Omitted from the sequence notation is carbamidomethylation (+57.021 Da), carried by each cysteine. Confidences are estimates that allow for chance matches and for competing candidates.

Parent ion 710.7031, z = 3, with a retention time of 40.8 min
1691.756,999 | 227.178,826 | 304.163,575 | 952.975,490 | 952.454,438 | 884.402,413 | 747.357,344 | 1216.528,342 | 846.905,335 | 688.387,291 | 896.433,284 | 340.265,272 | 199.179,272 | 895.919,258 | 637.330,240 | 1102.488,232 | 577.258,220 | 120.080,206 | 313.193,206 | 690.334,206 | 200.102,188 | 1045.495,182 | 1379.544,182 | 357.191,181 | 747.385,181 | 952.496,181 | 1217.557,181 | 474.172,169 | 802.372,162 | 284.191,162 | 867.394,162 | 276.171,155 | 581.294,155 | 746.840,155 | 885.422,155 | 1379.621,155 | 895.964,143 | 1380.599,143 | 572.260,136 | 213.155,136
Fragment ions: [(199.179, "a(2)"), (200.102, "int(AQ)"), (227.178, "b(2)"), (304.163, "y(2)"), (340.265, "b(3)"), (577.258, "y(5)"), (690.334, "y(6)"), (746.840, "y(13)^2"), (747.357, "y(7)"), (802.372, "y(14)-17^2"), (867.394, "y(8)-17"), (884.402, "y(8)"), (895.919, "y(16)^2"), (952.454, "y(17)^2"), (1102.488, "y(10)"), (1216.528, "y(11)"), (1379.621, "y(12)"), (1691.756, "y(15)")]
Top candidate: LLLVAQLYNSMHGLGTDER
Certainty: 99%
Also possible: none in contention
Chemical formula: C93H152N26O29S
Error: -3.0 ppm
Intensity explained: 58%
Stretches of unproven order: A5-Q6, S10-M11, G15-D17, E18-R19

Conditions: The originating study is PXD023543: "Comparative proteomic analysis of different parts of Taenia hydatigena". The biological material was derived from Taenia hydatigena. Cyst parts ground in liquid nitrogen with protease inhibitors, centrifuged, filtered; SDS-PAGE, gel bands in-gel digested; nanoLC-MS/MS on LTQ Orbitrap Velos, DDA top 8, HCD; Mascot search against Taenia solium database, iBAQ label-free quantification. Enzyme: trypsin.